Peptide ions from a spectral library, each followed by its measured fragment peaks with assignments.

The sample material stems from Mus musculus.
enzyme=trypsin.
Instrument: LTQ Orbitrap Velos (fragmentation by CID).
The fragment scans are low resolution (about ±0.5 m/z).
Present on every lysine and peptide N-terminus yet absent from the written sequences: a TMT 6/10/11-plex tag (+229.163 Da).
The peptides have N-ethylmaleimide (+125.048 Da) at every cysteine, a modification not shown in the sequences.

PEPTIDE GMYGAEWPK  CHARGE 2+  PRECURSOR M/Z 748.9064
376.33 (97) = y1, 418.28 (51) = b2, 473.28 (266) = y2, 505.33 (49), 572.35 (57), 581.30 (49) = b3, 618.44 (61), 659.41 (130) = y3, 665.59 (63), 674.49 (60),
675.69 (57), 676.59 (138), 692.46 (95), 693.33 (110), 694.71 (55), 698.65 (64), 700.96 (106), 705.58 (62), 706.53 (68), 709.45 (74) = b5,
710.49 (94), 711.38 (60), 713.48 (82), 716.03 (46), 717.06 (51), 718.10 (91), 719.22 (45), 720.25 (74), 721.70 (69), 726.52 (56),
727.66 (999), 728.52 (178), 730.34 (55), 731.46 (79), 732.49 (51), 733.54 (73), 734.47 (118), 736.92 (60), 738.86 (79), 740.16 (204) = precursor-H2O++,
741.55 (84), 762.54 (47), 810.34 (61), 811.61 (52), 813.80 (51), 838.41 (279) = b6, 840.69 (97), 846.24 (173), 849.19 (53), 870.58 (56),
893.54 (94), 901.64 (45), 915.50 (81), 916.42 (59), 943.35 (57), 996.41 (71), 1024.42 (221) = b7, 1036.06 (79), 1044.06 (78), 1045.13 (85),
1079.59 (87) = y7, 1339.69 (58), 1341.65 (78), 1342.61 (56)
Reliability: 0.99

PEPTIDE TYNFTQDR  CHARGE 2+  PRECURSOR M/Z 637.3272
230.22 (82), 331.24 (77) = b1, 376.41 (40), 411.31 (49), 494.27 (89) = b2, 519.22 (72) = y4, 540.04 (61), 540.85 (59), 558.94 (83), 565.69 (157),
580.20 (52), 583.78 (47), 585.71 (57), 589.80 (86), 592.92 (42), 594.00 (89), 597.85 (46), 599.43 (99), 602.37 (72), 604.55 (111),
605.75 (77), 606.70 (103), 607.55 (99), 608.37 (181) = b3, 609.34 (55) = b3 iso1, 610.13 (43), 614.42 (103), 615.44 (668), 616.36 (193), 617.26 (95),
618.44 (87), 619.30 (213), 620.34 (91), 621.29 (115), 622.56 (221), 624.95 (133), 625.88 (155), 626.69 (68), 627.61 (88), 628.51 (639) = precursor-H2O++,
629.51 (96), 630.45 (62), 646.36 (51), 694.70 (53), 703.80 (48), 755.37 (248) = b4, 763.31 (40) = y6-NH3, 767.24 (70), 780.44 (71) = y6, 810.47 (41),
831.92 (52), 856.47 (262) = b5, 943.42 (206) = y7, 984.60 (144) = b6, 1044.51 (109), 1055.49 (47), 1082.53 (41) = b7-NH3, 1099.45 (999) = b7, 1100.34 (52) = b7 iso1, 1115.45 (114),
1116.49 (246), 1117.47 (235), 1118.52 (144), 1119.48 (221)
Reliability: 0.99

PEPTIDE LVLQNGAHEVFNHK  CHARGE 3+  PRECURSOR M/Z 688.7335
343.37 (67) = b1, 376.27 (298) = y1, 377.24 (84) = y1 iso1, 427.91 (147), 437.35 (115) = y5++, 442.37 (77) = b2, 502.47 (65), 504.34 (136), 513.38 (316) = y2, 514.40 (66) = y2 iso1,
518.02 (165), 523.21 (68), 531.79 (296) = b8++, 532.41 (248), 555.49 (98) = b3, 570.52 (258) = y7++, 581.53 (138), 582.29 (155), 587.57 (64), 596.29 (712) = b9++,
596.90 (869), 627.37 (344) = y3, 628.32 (89) = y3 iso1, 632.12 (224), 636.91 (83) = b10-H2O++, 637.91 (240), 646.18 (999) = b10++, 647.24 (82), 667.65 (83), 668.49 (64),
673.80 (333), 677.31 (403), 683.28 (536), 719.57 (280) = b11++, 720.39 (92), 757.38 (67) = y4-NH3, 772.30 (78), 774.40 (544) = y4, 775.41 (292) = y4 iso1, 776.70 (330) = b12++,
777.49 (87), 781.25 (162), 790.45 (90), 811.63 (95), 812.42 (115) = y12++, 831.36 (92), 845.25 (489) = b13++, 846.04 (103), 852.97 (75), 854.54 (125) = b6,
856.49 (74) = y5-NH3, 861.79 (175), 873.46 (268) = y5, 874.50 (215), 925.52 (330) = b7, 926.60 (269), 945.81 (74), 946.80 (134), 954.11 (160), 955.15 (344),
956.05 (210), 1002.48 (100) = y6, 1003.53 (115), 1062.50 (64) = b8
Reliability: 0.99